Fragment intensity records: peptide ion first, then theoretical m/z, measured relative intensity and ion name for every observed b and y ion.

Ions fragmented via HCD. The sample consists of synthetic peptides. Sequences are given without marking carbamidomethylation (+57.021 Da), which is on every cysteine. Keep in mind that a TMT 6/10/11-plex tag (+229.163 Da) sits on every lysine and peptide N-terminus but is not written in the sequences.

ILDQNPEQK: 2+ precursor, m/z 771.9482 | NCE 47
- peak 343.254 I=970 (b1)
- peak 376.276 I=410 (y1)
- peak 456.338 I=300 (b2)
- peak 504.334 I=280 (y2)
- peak 571.365 I=1000 (b3)
- peak 633.377 I=60 (y3)
- peak 699.424 I=170 (b4)
- peak 730.430 I=350 (y4)
- peak 813.467 I=140 (b5)
- peak 844.473 I=40 (y5)
- peak 910.520 I=10 (b6)

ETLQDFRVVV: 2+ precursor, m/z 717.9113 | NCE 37
- peak 359.213 I=270 (b1)
- peak 460.260 I=180 (b2)
- peak 472.324 I=50 (y4)
- peak 573.345 I=180 (b3)
- peak 619.393 I=720 (y5)
- peak 701.403 I=150 (b4)
- peak 734.420 I=70 (y6)
- peak 816.430 I=1000 (b5)
- peak 862.478 I=110 (y7)
- peak 963.498 I=490 (b6)
- peak 975.562 I=140 (y8)
- peak 1076.610 I=260 (y9)

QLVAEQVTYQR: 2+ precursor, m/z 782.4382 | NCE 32
- peak 175.119 I=570 (y1)
- peak 303.178 I=80 (y2)
- peak 358.229 I=1000 (b1)
- peak 466.241 I=100 (y3)
- peak 471.313 I=720 (b2)
- peak 567.289 I=130 (y4)
- peak 570.381 I=610 (b3)
- peak 641.418 I=330 (b4)
- peak 666.357 I=110 (y5)
- peak 770.461 I=420 (b5)
- peak 794.416 I=320 (y6)
- peak 898.520 I=400 (b6)
- peak 923.458 I=170 (y7)
- peak 994.495 I=550 (y8)
- peak 997.588 I=290 (b7)
- peak 1093.564 I=530 (y9)
- peak 1098.636 I=220 (b8)
- peak 1206.648 I=560 (y10)
- peak 1389.758 I=130 (b10)

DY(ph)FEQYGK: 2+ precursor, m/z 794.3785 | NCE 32
- peak 345.197 I=800 (b1)
- peak 376.276 I=430 (y1)
- peak 433.297 I=1000 (y2)
- peak 588.227 I=290 (b2)
- peak 596.361 I=630 (y3)
- peak 724.419 I=460 (y4)
- peak 735.295 I=230 (b3)
- peak 853.462 I=230 (y5)
- peak 864.338 I=430 (b4)
- peak 992.396 I=350 (b5)
- peak 1000.530 I=170 (y6)
- peak 1155.460 I=180 (b6)
- peak 1212.481 I=80 (b7)
- peak 1243.560 I=110 (y7)

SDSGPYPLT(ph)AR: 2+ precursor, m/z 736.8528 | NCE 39
- peak 175.119 I=1000 (y1)
- peak 246.156 I=520 (y2)
- peak 317.202 I=260 (b1)
- peak 432.229 I=800 (b2)
- peak 519.261 I=180 (b3)
- peak 576.283 I=610 (b4)
- peak 673.335 I=180 (b5)
- peak 836.399 I=820 (b6)
- peak 1046.536 I=80 (b8)

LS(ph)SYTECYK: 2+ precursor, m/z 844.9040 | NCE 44
- peak 343.254 I=880 (b1)
- peak 376.276 I=1000 (y1)
- peak 539.339 I=490 (y2)
- peak 699.370 I=500 (y3)
- peak 828.412 I=220 (y4)
- peak 929.460 I=200 (y5)
- peak 1179.555 I=110 (y7)